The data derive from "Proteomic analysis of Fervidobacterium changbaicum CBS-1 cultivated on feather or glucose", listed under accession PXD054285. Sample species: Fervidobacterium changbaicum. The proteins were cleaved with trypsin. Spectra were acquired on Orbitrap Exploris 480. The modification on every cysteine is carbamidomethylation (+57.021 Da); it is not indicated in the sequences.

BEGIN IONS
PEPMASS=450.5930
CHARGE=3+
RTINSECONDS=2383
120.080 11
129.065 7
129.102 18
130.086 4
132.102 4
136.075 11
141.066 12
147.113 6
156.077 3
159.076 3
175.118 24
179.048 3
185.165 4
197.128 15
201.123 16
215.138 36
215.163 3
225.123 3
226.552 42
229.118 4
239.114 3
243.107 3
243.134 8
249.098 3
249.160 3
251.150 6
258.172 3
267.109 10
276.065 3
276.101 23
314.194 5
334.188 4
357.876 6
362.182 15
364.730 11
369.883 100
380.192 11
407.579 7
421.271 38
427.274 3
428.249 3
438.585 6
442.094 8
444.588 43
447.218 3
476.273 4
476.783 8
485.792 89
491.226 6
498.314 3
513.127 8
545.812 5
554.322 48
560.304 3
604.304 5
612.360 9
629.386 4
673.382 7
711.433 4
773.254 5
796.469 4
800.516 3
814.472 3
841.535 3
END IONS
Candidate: ELHELVNAIRR
Estimated probability: 0.99
Modifications: none
Calculated mass: 1348.7575 Da
Bond coverage: 8 of 10
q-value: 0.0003
Taxon: Fervidobacterium changbaicum
Precursor neutral mass: 1348.757 Da
Order taken from the database: A8-R10
Fragment ions: y1 175.118, a2 215.138, b2-H2O 225.123, int(HE-CO) 239.114, b2 243.134, int(HE-H2O) 249.098, int(LH) 251.150, y4++ 258.172, int(HE) 267.109, y2-NH3 314.194, b3-H2O 362.182, y6++ 364.730, y9+++ 369.883, b3 380.192, y10+++ 407.579, y7++ 421.271, y3-NH3 427.274, precursor-H2O+++ 444.588, y8-H2O++ 476.783, y8++ 485.792, b4-H2O 491.226, y4-NH3 498.314, y9-NH3++ 545.812, y9++ 554.322, b5-H2O 604.304, y5-NH3 612.360, y5 629.386, y7 841.535